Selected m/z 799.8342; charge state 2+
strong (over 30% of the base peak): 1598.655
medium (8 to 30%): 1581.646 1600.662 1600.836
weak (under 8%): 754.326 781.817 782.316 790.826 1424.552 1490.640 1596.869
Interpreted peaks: no assignments
First choice: unassigned
Precursor neutral mass: 1597.654 Da

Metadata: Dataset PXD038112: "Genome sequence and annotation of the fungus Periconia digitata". Species of origin: Periconia digitata. Recorded for this sample: strain: Y3 (CNCM I-4278); material: mycelium. The peptides result from digestion with trypsin. Which instrument? timsTOF Pro.